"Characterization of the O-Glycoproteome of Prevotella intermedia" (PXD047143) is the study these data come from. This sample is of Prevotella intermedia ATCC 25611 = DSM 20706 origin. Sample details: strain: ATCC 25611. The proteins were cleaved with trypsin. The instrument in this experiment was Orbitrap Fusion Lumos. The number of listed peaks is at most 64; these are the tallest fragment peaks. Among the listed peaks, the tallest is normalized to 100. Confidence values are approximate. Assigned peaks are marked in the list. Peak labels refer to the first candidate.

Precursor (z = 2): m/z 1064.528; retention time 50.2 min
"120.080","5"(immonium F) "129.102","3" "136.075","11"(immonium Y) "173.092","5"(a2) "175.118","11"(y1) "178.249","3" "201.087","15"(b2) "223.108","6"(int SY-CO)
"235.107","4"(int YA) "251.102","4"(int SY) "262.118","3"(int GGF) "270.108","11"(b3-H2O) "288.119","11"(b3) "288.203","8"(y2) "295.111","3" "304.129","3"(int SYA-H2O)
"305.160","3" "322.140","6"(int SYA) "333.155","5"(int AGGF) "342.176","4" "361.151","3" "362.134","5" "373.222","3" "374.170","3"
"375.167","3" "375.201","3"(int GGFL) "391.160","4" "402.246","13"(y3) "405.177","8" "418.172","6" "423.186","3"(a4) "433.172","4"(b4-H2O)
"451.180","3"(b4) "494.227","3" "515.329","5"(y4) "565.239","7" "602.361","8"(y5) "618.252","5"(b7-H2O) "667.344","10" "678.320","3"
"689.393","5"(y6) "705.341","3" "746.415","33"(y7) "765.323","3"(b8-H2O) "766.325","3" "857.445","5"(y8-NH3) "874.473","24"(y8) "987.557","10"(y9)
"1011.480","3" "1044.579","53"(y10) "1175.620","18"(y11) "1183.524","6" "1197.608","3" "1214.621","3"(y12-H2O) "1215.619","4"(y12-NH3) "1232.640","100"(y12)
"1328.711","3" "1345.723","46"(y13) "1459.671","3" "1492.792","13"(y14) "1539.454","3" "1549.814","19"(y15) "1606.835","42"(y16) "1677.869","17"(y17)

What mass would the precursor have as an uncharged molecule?
In daltons, 2127.041, from (m/z − 1.00728) × 2.

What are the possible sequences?
AESYAGGFLGMGLQGSSINIR - near certain, 99%
Likely also present: MYYNVYIGDNTEPFEFK, charge 2, m/z 1065.48; its peaks: 295.111 b2, 667.344 y5, 1011.480 y8, 1183.524 y10, 1459.671 y12